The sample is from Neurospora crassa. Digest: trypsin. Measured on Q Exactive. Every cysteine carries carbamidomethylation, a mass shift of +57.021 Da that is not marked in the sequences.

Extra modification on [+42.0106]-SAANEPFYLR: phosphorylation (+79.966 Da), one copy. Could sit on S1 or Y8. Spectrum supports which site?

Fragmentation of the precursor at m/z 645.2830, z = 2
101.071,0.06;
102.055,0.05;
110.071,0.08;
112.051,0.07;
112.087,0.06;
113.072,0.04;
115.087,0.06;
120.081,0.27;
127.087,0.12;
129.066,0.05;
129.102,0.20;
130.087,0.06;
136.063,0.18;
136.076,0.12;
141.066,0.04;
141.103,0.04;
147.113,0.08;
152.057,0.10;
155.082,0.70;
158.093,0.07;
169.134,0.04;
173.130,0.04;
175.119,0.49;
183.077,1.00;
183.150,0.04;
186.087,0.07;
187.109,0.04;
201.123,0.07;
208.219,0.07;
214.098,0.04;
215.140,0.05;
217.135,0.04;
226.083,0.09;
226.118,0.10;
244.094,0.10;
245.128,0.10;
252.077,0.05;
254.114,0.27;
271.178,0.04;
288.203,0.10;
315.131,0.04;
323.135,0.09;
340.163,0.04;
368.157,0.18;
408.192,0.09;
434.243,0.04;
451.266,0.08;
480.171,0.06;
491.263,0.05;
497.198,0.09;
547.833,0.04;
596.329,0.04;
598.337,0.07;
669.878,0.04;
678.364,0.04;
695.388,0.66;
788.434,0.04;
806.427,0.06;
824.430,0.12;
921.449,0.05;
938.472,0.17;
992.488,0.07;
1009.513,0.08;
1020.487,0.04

ion(s): y5 at 695.388, y6 at 824.430 and y7 at 938.472 | fits: S1 | does not fit: Y8. The modified site is S1, giving [+42.0106]-S[+79.9663]AANEPFYLR.

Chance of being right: 99%
Marked peaks:
| m/z | ion |
|---|---|
| 102.055 | imm. E |
| 112.087 | imm. R-17 |
| 120.081 | imm. F |
| 136.076 | imm. Y |
| 158.093 | y1-17 |
| 175.119 | y1 |
| 183.077 | b2-98 |
| 186.087 | int(AN) |
| 217.135 | int(PF-28) |
| 226.083 | int(NE-18) |
| 244.094 | int(NE) |
| 245.128 | int(PF) |
| 254.114 | b3-98 |
| 271.178 | y2-17 |
| 288.203 | y2 |
| 315.131 | int(ANE) |
| 368.157 | b4-98 |
| 408.192 | int(PFY) |
| 434.243 | y3-17 |
| 451.266 | y3 |
| 497.198 | b5-98 |
| 598.337 | y4 |
| 678.364 | y5-17 |
| 695.388 | y5 |
| 806.427 | y6-18 |
| 824.430 | y6 |
| 921.449 | y7-17 |
| 938.472 | y7 |
| 992.488 | y8-17 |
| 1009.513 | y8 |